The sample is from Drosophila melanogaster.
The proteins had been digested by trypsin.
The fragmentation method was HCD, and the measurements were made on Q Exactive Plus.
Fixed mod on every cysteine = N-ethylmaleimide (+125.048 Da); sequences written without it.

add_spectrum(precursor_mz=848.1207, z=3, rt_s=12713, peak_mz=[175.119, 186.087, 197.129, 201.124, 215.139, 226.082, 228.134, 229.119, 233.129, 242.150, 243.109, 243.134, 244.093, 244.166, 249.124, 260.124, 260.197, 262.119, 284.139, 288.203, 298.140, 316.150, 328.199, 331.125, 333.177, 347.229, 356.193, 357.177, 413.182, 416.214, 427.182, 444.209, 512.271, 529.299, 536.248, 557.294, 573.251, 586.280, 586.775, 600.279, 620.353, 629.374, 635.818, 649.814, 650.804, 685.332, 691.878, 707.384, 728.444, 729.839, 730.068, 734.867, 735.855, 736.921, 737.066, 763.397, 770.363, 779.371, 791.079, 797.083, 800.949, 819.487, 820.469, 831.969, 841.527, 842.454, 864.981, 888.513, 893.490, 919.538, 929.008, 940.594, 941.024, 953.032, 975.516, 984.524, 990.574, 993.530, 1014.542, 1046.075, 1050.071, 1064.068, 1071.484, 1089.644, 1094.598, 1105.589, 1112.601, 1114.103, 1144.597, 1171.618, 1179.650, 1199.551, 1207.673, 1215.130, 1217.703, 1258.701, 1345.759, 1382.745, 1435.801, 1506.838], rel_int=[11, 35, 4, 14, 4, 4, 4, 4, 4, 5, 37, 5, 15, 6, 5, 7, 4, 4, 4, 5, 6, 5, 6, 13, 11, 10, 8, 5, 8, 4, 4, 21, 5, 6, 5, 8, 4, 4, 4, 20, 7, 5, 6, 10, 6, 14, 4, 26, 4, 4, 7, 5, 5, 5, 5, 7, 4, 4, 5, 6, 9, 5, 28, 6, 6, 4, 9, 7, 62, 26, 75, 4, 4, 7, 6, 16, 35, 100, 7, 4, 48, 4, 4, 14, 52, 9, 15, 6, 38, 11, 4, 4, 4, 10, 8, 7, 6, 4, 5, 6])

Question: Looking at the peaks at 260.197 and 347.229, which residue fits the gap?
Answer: A difference of 87.032 is observed; it matches serine (S), residue mass 87.032.

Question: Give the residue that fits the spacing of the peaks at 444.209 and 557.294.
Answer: Gap of 113.085 observed, consistent with residue mass 113.084 for leucine or isoleucine (L/I).

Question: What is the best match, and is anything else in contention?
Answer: {"LSDQLEAGQQTIAVLRDEVESLK": 0.99}

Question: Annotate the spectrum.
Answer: {"260.197": "y2", "347.229": "y3", "975.516": "y8", "1258.701": "y11", "736.921": "y13++", "800.949": "y14++", "864.981": "y15++", "893.490": "y16++", "929.008": "y17++", "993.530": "y18++", "1050.071": "y19++", "1114.103": "y20++", "1171.618": "y21++", "1215.130": "y22++", "201.124": "b2", "316.150": "b3", "444.209": "b4", "557.294": "b5", "1105.589": "y20-NH3++", "298.140": "b3-H2O", "427.182": "b4-NH3", "416.214": "a4", "529.299": "a5", "331.125": "internal-SDQ", "357.177": "internal-DQL"}

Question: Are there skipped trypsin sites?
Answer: 1, on the C-terminal side of R16.

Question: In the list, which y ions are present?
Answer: y2, y3, y8, y11, y13, y14, y15, y16, y17, y18, y19, y20, y21 and y22.